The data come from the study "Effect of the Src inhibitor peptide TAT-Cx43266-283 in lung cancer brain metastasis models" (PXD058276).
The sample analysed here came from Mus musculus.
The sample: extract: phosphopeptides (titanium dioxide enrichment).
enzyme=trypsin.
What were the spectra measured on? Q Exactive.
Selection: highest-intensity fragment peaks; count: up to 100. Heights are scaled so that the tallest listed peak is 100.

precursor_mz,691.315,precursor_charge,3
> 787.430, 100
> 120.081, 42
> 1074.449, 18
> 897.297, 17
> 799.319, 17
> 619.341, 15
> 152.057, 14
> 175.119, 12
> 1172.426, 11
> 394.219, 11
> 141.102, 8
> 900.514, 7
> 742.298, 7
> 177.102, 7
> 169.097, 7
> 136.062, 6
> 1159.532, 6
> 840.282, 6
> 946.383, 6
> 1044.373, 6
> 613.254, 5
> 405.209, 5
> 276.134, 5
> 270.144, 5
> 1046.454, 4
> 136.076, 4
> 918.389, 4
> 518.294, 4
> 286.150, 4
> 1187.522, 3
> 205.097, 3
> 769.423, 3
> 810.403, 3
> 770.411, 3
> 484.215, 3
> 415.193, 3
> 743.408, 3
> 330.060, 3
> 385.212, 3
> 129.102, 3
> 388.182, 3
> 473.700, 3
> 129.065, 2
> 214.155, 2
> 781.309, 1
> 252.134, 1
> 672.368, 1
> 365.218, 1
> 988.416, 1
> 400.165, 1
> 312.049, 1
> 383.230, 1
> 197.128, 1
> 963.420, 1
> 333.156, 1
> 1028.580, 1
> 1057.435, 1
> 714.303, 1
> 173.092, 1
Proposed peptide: REES[Phospho]EEGFQIPATITER (prob. 99%)
Formula: C84H135N24O35P; Species: Mus musculus; Observed mass: 2070.923 Da
Fragment ions: y1 +R 175.119, y3 +TE 405.209, y4 +I 518.294, y5 +T 619.341, y7 +PA 787.430, y7^2 394.219, y8 +I 900.514, y9 +Q 1028.580, b2 +RE 286.150, b3 +E 415.193, b6 +S[Phospho]EE 840.282, b7 +G 897.297, b8 +F 1044.373, b9 +Q 1172.426, y3-17 388.182, y6-18 672.368, y7-18 769.423, y7-17 770.411, y7-18^2 385.212, b4-98 484.215, b5-98 613.254, b6-98 742.298, b7-98 799.319, b7-98^2 400.165, b8-98 946.383, b8-98^2 473.700, b9-98 1074.449, b10-98 1187.522, internal-PA-28 141.102, internal-PA 169.097, internal-AT 173.092, internal-GF-28 177.102, internal-GF 205.097, internal-PAT-18 252.134, internal-PAT 270.144, internal-FQ 276.134, internal-GFQ 333.156, internal-IPAT 383.230, imm(F) 120.081